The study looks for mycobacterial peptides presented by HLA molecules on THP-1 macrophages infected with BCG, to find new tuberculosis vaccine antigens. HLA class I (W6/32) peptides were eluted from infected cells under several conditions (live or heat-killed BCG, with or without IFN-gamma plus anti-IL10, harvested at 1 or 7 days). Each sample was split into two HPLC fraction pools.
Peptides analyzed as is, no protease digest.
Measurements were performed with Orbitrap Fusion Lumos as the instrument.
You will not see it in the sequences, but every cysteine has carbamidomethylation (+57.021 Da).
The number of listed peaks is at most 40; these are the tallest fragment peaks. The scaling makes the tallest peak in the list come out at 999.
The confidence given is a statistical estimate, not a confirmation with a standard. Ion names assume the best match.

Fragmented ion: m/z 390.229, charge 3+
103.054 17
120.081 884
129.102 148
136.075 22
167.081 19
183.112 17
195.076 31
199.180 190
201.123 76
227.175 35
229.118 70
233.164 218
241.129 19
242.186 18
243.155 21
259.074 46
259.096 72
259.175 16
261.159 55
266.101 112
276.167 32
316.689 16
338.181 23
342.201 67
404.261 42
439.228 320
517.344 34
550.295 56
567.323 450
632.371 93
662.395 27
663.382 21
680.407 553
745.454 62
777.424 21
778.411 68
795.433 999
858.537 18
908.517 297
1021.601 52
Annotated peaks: 338.18: y_2 +RY; 439.23: y_3 +T; 567.32: y_4 +K; 680.41: y_5 +L; 795.43: y_6 +D; 908.52: y_7 +I; 1021.60: y_8 +L; 261.16: b_2 +FL; 550.30: y_4-NH3; 662.40: y_5-H2O; 663.38: y_5-NH3; 777.42: y_6-H2O; 778.41: y_6-NH3; 233.16: a_2; 199.18: int LI-CO; 201.12: int ID-CO; 227.18: int LI; 229.12: int ID; 242.19: int LK; 342.20: int LID; 120.08: immonium F; 136.08: immonium Y
Proposed peptides:
* FLIDLKTRY (prob. 0.99)
Formula: C56H89N13O14
Explained intensity: 85%
Bonds covered: 7 of 8
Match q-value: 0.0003
Observed mass: 1167.665 Da
Stretches of unproven order: R8-Y9